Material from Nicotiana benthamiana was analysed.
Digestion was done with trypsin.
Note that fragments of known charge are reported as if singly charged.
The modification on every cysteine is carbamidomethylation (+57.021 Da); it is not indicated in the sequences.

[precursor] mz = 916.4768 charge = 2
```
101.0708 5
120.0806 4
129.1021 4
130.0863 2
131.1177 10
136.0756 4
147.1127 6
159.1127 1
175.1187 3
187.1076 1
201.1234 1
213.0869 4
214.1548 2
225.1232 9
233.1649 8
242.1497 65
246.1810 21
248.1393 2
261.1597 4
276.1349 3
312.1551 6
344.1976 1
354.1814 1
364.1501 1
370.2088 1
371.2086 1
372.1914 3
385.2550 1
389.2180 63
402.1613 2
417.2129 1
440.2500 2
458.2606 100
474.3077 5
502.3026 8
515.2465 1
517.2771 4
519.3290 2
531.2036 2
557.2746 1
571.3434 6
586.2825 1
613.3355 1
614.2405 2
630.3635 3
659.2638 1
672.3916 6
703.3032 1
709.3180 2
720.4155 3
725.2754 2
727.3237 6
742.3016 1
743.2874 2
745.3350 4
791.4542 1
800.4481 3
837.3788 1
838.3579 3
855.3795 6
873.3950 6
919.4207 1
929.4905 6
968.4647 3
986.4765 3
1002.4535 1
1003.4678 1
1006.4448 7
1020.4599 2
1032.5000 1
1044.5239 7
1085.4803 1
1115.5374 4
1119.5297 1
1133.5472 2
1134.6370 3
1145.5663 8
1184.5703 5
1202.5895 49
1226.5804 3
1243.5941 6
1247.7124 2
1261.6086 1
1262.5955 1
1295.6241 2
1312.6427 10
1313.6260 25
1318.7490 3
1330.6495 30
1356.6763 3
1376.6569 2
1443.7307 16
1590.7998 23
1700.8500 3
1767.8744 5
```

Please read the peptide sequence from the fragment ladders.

Neutral precursor mass: 1830.939 Da, from m/z 916.4768 at charge 2+.

The y ions, taken from the C-terminus, build up from water plus a proton (19.018):
y1 147.1127: +128.0949 = K
y2 246.1810: +99.0683 = V
y4 458.2606: +212.0796 = perhaps D + P (order unknown)
y5 571.3434: +113.0828 = L/I
y6 672.3916: +101.0482 = T
y7 800.4481: +128.0565 = Q
y8 929.4905: +129.0424 = E
y9 1044.5239: +115.0334 = D
y10 1145.5663: +101.0424 = T
y11 1202.5895: +57.0232 = G
y12 1330.6495: +128.0600 = Q
y13 1443.7307: +113.0812 = L/I
y14 1590.7998: +147.0691 = F
From the last y ion to the whole peptide (MH+): 241.15 = perhaps L/I + Q (order unknown)

b ions in order from the N-terminus, measured from a proton (1.007):
b2 242.1497: +241.1424 = perhaps L/I + Q (order unknown)
b3 389.2180: +147.0683 = F
b4 502.3026: +113.0846 = L/I
b5 630.3635: +128.0609 = Q
b? 1032.5000: +402.1365 = a gap, not read here
b? 1261.6086: +229.1086 = perhaps Q + T (order unknown)

So far the sequence reads <gap 241.1424>FLQGTDEQTL<gap 212.0796>VK, with masses in place of the unread parts. Each L may be isoleucine.

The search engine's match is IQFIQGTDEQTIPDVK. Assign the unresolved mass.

241.1424: IQ, 241.143 by calculation
212.0796: PD, 212.080 by calculation
The whole peptide comes to 1830.936 Da, against 1830.939 measured.

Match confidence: near certain
Fragment assignments:
101.0708	imm(Q)
120.0806	imm(F)
129.1021	y1-H2O
130.0863	y1-NH3
147.1127	y1
213.0869	PD internal
214.1548	a2
225.1232	b2-NH3
233.1649	FI-CO internal
242.1497	b2
246.1810	y2
248.1393	QF-CO internal
261.1597	FI internal
276.1349	QF internal
312.1551	PDV internal
371.2086	b3-H2O
372.1914	b3-NH3
389.2180	b3
402.1613	QGTD internal
440.2500	y4-H2O
458.2606	y4
474.3077	a4
502.3026	b4
517.2771	QFIQ internal
571.3434	y5
613.3355	b5-NH3
630.3635	b5
672.3916	y6
800.4481	y7
929.4905	y8
1032.5000	b9
1044.5239	y9
1145.5663	y10
1184.5703	y11-H2O
1202.5895	y11
1243.5941	b11-H2O
1261.6086	b11
1312.6427	y12-H2O
1313.6260	y12-NH3
1330.6495	y12
1356.6763	b12-H2O
1443.7307	y13
1590.7998	y14
1700.8500	y15-H2O